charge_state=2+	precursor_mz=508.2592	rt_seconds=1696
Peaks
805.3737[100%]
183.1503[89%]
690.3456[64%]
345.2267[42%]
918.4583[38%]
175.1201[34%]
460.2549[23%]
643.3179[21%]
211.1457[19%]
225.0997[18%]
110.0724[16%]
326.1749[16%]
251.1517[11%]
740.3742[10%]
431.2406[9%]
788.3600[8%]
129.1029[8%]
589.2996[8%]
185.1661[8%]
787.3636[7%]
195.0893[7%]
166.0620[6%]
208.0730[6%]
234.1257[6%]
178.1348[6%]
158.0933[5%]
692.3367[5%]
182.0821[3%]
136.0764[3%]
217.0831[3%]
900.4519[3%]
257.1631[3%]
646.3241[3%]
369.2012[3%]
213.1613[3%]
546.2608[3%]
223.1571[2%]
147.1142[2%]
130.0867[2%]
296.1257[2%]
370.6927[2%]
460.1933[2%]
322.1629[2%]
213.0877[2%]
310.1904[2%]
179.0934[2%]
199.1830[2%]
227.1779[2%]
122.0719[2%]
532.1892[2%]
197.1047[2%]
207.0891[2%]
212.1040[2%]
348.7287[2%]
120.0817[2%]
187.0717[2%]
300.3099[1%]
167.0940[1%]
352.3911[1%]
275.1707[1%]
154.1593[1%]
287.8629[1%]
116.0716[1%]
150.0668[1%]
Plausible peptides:
1. PLDTEDAVR - confident
PTMs: none
Elemental formula: C42H70N12O17
Monoisotopic mass: 1014.4982 Da
Error: +5.6 ppm
Backbone bonds with an ion: 7 of 8
Protein's organism: Homo sapiens
Labelled peaks: y(1) 175.1201; y(3) 345.2267; y(4) 460.2549; y(5) 589.2996; y(6) 690.3456; y(7) 805.3737; y(8) 918.4583; b(2) 211.1457; b(3) 326.1749; y(1)-NH3 158.0933; y(2)-NH3 257.1631; y(7)-H2O 787.3636; y(8)-H2O 900.4519; a(2) 183.1503; DA internal 187.0717; DT internal 217.0831

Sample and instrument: The specimen is from Homo sapiens. Frag. method: HCD.